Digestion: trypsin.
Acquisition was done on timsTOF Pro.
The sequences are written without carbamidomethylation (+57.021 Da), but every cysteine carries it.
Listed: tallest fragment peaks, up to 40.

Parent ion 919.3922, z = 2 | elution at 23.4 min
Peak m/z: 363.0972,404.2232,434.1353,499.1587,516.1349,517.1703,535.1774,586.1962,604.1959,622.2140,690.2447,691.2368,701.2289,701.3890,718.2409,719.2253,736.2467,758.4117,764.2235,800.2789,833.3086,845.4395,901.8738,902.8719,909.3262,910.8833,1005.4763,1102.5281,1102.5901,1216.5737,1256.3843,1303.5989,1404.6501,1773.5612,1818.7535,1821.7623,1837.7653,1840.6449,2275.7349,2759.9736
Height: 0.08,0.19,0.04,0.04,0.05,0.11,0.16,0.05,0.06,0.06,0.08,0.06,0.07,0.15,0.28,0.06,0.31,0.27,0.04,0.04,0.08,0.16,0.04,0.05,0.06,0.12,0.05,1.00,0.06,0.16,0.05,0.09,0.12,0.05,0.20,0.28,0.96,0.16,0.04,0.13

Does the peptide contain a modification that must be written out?
No modification to report.

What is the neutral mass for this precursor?
Neutral mass = 2 × (m/z − 1.00728) = 1836.770 Da.

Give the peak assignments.
y(10) 1102.5281, precursor 1837.7653, b(7) 736.2467, b(7)-H2O 718.2409, y(7) 758.4117, y(3) 404.2232, y(11) 1216.5737, y(8) 845.4395, b(5) 535.1774, y(6) 701.3890, precursor-NH3 2+ 910.8833, y(13) 1404.6501, b(5)-H2O 517.1703, y(12) 1303.5989, b(3) 363.0972, b(8) 833.3086, b(6)-H2O 604.1959, b(6) 622.2140, b(7)-NH3 719.2253, y(9) 1005.4763, b(4) 434.1353

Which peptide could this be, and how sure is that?
  SCDATSNPCSGPSIQTR [99%]

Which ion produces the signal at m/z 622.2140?
That peak, m/z 622.2140, is b(6): the first 6 residues (SCDATS), charge 1+.